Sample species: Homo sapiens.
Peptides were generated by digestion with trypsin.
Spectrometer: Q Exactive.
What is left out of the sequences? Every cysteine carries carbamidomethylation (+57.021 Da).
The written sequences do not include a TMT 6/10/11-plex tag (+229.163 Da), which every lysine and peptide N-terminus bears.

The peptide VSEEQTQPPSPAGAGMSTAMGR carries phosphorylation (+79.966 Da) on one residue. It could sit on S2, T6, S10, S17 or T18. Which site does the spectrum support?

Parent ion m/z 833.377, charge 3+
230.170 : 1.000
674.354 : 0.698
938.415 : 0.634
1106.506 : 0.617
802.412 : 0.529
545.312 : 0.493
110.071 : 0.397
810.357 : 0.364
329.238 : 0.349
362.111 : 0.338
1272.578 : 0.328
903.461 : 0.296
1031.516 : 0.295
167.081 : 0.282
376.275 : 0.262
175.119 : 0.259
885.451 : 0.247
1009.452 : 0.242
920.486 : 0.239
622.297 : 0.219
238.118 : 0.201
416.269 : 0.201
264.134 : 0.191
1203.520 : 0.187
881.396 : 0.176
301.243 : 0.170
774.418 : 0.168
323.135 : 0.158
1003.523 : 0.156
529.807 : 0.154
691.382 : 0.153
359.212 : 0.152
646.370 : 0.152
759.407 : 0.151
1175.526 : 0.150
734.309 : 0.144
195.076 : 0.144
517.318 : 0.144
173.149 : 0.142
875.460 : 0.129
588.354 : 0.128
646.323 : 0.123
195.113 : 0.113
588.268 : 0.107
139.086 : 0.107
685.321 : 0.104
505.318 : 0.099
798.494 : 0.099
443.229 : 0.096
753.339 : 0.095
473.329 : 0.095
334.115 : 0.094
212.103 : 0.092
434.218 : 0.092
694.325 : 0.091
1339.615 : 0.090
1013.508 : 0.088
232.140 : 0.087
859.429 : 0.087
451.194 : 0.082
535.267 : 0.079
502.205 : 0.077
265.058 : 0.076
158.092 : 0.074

The residue carrying it is S10: VSEEQTQPPS(ph)PAGAGMSTAMGR. Looking at y(15)++ at 734.309, b(6) at 903.461 and b(7) at 1031.516, the match is with S10, not with T6. The observation of y(8) at 810.357, y(10) at 938.415 and y(12) at 1106.506 is consistent with S10 and inconsistent with S17. ion(s): b(3) at 545.312, b(4) at 674.354 and b(5) at 802.412 | fits: S10 | does not fit: S2.

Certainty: high, 99%
Fragment matches: y(1)-NH3 158.092, y(1) 175.119, int. PP 195.113, intact tag 230.170, y(2) 232.140, int. PS(ph) 265.058, a(1) 301.243, b(1) 329.238, int. PPS(ph) 362.111, b(2) 416.269, y(4) 434.218, a(3) 517.318, y(5) 535.267, b(3) 545.312, y(13)-H3PO4++ 588.268, y(6) 622.297, b(4) 674.354, y(15)-H3PO4++ 685.321, y(15)++ 734.309, y(7) 753.339, a(5) 774.418, b(5) 802.412, y(8) 810.357, a(6) 875.460, y(9) 881.396, b(6)-H2O 885.451, b(6) 903.461, y(10) 938.415, a(7) 1003.523, y(11) 1009.452, b(7)-H2O 1013.508, b(7) 1031.516, y(12) 1106.506, y(13)-H3PO4 1175.526, y(14)-H3PO4 1272.578